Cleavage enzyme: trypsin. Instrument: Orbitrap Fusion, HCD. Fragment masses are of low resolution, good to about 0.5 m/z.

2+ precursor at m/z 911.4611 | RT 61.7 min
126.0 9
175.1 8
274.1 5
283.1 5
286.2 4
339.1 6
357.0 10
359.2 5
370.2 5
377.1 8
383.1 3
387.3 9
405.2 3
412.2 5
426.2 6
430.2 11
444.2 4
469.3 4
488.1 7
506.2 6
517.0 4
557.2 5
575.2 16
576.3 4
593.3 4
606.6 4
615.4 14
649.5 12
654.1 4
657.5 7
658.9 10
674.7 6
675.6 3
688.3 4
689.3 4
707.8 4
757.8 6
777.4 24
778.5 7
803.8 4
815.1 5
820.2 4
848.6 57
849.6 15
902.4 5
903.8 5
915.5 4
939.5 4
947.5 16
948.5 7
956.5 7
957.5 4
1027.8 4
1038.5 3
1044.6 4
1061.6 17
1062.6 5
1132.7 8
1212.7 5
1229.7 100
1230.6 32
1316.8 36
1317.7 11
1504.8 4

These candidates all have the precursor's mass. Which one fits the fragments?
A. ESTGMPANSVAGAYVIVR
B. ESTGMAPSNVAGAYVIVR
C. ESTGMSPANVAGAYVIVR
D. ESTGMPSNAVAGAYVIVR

(C)
Matched b and y ion counts: 14 for A, 15 for B, 17 for C and 13 for D.

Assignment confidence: very high, 99%
What each peak is: {"175.1": "y1", "274.1": "y2", "357.0": "b4-H2O", "370.2": "y3-NH3", "387.3": "y3", "469.3": "y4-NH3", "488.1": "b5-H2O", "506.2": "b5", "575.2": "b6-H2O", "593.3": "b6", "615.4": "y12 2+", "649.5": "y5", "658.9": "y13 2+", "777.4": "y7", "778.5": "y7 13C", "848.6": "y8", "849.6": "y8 13C", "902.4": "p-H2O 2+", "947.5": "y9", "948.5": "y9 13C", "956.5": "b10-H2O", "1044.6": "y10-NH3", "1061.6": "y10", "1062.6": "y10 13C", "1132.7": "y11", "1212.7": "y12-NH3", "1229.7": "y12", "1230.6": "y12 13C", "1316.8": "y13", "1317.7": "y13 13C", "1504.8": "y15"}